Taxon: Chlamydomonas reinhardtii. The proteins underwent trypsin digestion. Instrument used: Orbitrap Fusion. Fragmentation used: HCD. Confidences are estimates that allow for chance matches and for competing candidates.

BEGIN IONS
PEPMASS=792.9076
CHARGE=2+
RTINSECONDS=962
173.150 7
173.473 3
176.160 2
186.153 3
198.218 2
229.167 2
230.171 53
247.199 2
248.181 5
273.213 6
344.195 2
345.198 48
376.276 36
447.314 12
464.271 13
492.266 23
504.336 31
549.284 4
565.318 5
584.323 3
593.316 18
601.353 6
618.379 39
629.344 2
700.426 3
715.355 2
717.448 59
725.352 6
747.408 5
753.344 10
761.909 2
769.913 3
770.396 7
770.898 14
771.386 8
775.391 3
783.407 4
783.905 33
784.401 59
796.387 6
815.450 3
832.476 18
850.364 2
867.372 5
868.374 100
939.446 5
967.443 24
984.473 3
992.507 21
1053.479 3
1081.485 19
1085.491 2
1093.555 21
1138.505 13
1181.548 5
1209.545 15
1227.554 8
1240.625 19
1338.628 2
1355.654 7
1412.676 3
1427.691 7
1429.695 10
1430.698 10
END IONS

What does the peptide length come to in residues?
Residues: 10.

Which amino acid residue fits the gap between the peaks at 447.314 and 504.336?
With a residue mass of 57.021, glycine (G) matches the gap of 57.022.

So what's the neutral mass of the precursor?
The m/z less the proton mass (1.00728), all multiplied by 2, is 1583.801 Da.

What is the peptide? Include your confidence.
[TMT6plex]-DFTC[Carbamidomethyl]DVNGAK[TMT6plex]
Confidence: 0.99

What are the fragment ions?
868.37 b5 | 717.45 y5 | 784.40 precursor-NH3^2 | 230.17 whole tag | 345.20 b1 | 618.38 y4 | 376.28 y1 | 783.91 precursor-H2O^2 | 504.34 y3 | 967.44 b6 | 492.27 b2 | 992.51 y7 | 1093.56 y8 | 1240.63 y9 | 1081.49 b7 | 593.32 b3 | 832.48 y6 | 1209.55 b9 | 464.27 a2 | 1138.51 b8 | 447.31 y2 | 753.34 b4 | 601.35 y4-NH3 | 725.35 a4 | 565.32 a3 | 939.45 a6 | 1181.55 a9 | 700.43 y5-NH3 | 815.45 y6-NH3 | 850.36 b5-H2O